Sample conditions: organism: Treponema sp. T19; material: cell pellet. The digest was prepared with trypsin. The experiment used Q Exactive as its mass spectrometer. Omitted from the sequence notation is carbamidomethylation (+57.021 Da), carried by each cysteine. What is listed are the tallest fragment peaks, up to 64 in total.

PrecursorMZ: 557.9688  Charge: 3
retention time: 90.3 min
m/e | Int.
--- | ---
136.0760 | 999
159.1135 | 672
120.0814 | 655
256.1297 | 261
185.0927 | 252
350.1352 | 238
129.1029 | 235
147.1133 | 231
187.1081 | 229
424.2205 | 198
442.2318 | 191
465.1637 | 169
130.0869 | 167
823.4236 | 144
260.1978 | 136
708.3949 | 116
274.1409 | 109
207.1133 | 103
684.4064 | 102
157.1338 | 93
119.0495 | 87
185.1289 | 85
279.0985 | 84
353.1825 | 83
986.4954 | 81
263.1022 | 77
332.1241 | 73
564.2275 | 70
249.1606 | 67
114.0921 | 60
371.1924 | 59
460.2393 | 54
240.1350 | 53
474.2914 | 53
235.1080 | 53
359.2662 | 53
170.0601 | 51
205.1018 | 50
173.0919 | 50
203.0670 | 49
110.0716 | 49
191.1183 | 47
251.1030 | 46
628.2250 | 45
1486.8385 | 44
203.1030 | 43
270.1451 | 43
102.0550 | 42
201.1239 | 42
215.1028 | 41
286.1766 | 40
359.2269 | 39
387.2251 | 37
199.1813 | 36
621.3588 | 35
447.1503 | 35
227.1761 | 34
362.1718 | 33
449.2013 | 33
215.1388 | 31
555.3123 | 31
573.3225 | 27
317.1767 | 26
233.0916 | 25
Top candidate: SVTTAILYDSFDVIK
ID confidence: 99%
Other candidates: none in contention
Modifications: none | Theoretical neutral mass: 1670.8767 Da | Mass error: +4.7 ppm | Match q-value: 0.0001 | Protein match: Small ribosomal subunit protein uS7 (rpsG, A0AA87NQS2) | Protein positions: 37-51 | Measured neutral mass: 1670.885 Da | Stretches of unproven order: S1-V2, T3-A5
Ions assigned:
147.1133: y(1)+ +K
260.1978: y(2)+ +I
359.2662: y(3)+ +V
474.2914: y(4)+ +D
621.3588: y(5)+ +F
708.3949: y(6)+ +S
823.4236: y(7)+ +D
986.4954: y(8)+ +Y
187.1081: b(2)+ +SV
460.2393: b(5)+ +TTA
573.3225: b(6)+ +I
129.1029: y(1)-H2O+
130.0869: y(1)-NH3+
270.1451: b(3)-H2O+
371.1924: b(4)-H2O+
442.2318: b(5)-H2O+
555.3123: b(6)-H2O+
159.1135: a(2)+
157.1338: int. AI-CO
173.0919: int. TA
185.0927: int. TT-H2O
185.1289: int. AI
199.1813: int. IL-CO
201.1239: int. VT
203.0670: int. DS
203.1030: int. TT
207.1133: int. SF-CO
215.1028: int. DV
227.1761: int. IL
235.1080: int. SF
251.1030: int. YD-CO
256.1297: int. TTA-H2O
263.1022: int. FD
274.1409: int. TTA
279.0985: int. YD
286.1766: int. TAI
332.1241: int. DSF-H2O
350.1352: int. DSF
362.1718: int. FDV
387.2251: int. TTAI
449.2013: int. SFDV
465.1637: int. DSFD
120.0814: Imm-F
136.0760: Imm-Y